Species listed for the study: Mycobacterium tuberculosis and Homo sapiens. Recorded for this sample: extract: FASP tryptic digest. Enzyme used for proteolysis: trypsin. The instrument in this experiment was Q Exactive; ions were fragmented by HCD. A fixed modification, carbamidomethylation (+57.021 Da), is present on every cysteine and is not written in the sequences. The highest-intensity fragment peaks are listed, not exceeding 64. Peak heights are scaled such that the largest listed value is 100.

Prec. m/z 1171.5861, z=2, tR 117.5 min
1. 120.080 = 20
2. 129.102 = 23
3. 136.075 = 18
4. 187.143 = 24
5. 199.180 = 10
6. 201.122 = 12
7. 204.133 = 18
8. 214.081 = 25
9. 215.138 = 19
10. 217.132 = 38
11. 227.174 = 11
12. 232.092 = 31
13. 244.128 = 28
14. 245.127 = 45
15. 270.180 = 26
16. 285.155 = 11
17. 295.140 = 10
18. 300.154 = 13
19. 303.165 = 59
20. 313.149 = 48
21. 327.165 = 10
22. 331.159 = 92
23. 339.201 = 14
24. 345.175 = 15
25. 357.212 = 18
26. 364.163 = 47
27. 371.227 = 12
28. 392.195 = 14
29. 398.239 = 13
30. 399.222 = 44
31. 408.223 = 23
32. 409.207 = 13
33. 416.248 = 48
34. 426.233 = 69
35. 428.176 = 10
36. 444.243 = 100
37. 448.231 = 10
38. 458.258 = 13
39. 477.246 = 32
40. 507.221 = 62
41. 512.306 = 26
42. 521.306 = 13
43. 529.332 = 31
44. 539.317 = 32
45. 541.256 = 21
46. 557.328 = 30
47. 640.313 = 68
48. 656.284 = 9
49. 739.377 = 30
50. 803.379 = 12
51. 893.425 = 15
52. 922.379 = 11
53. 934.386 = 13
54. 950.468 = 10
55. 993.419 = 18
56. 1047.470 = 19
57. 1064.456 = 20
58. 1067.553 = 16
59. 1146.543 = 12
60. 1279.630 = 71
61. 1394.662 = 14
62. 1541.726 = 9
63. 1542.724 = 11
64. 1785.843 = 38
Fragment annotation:
120.080: F immonium
129.102: y1-H2O
136.075: Y immonium
199.180: LL-CO internal
204.133: y2
214.081: b3-H2O
217.132: PF-CO internal
227.174: LL internal
232.092: b3
244.128: SGV internal
245.127: PF internal
270.180: GVL internal
303.165: a4
313.149: b4-H2O
331.159: b4
357.212: SGVL internal
364.163: y3
392.195: PFF internal
416.248: a5
426.233: b5-H2O
428.176: PDTN internal
444.243: b5
477.246: y4
507.221: PFFD internal
529.332: a6
539.317: b6-H2O
541.256: PDTNI internal
557.328: b6
640.313: y5
739.377: y6
893.425: y15(2+)
1067.553: y9
1279.630: y11
1394.662: y12
1541.726: y13
1542.724: y13 13C
1785.843: y15
Possible peptides:
#1 SSGVLLPFFDPDTNIVYLCGK [confident, 99%]
Modified residues: only the fixed ones
Chemical formula: C108H164N24O32S
Monoisotopic mass: 2341.1664 Da
Error: -3.7 ppm
Species: Homo sapiens
Precursor neutral mass: 2341.158 Da
Specificity: one end was not made by the enzyme